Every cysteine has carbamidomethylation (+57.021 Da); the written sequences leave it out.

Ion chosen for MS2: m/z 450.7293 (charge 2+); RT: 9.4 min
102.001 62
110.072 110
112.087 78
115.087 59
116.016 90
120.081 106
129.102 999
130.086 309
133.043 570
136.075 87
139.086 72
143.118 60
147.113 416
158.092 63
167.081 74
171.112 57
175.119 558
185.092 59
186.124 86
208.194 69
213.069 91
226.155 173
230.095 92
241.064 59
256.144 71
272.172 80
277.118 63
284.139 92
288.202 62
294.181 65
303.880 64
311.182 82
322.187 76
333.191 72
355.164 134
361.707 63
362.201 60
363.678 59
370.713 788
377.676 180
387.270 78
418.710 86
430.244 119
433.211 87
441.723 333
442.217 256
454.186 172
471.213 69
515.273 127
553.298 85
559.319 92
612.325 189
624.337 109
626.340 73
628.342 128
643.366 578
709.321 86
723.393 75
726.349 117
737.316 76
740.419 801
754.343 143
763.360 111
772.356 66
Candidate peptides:
  CPGRPWK, probability 99%
Modifications: only the fixed ones | Elemental formula: C40H61N13O9S | Monoisotopic mass: 899.4436 Da | Precursor error: +0.5 ppm | Share of listed intensity explained: 64% | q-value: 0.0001 | Stretches of unproven order: G3-R4
Fragment annotation: 129.102 y1-H2O, 740.419 y6, 370.713 y6^2, 643.366 y5, 133.043 a1, 147.113 y1, 441.723 prec-H2O^2, 130.086 y1-NH3, 442.217 prec-NH3^2, 377.676 b6^2, 454.186 b4-NH3, 754.343 b6, 430.244 y3, 726.349 a6, 230.095 a2, 284.139 internal PW, 311.182 internal PGR, 112.087 immonium R-NH3, 737.316 b6-NH3, 322.187 y5^2, 723.393 y6-NH3, 626.340 y5-NH3, 333.191 y2, 256.144 internal PW-CO, 471.213 b4, 362.201 y6-NH3^2

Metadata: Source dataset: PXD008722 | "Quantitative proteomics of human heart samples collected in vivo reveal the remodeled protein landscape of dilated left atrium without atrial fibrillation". Organism of origin: Homo sapiens. Sample details: material: right atrium biopsy; clinical group: mitral valve regurgitation; fraction: 8. The protease used was trypsin. MS instrument: Q Exactive | fragmentation: HCD.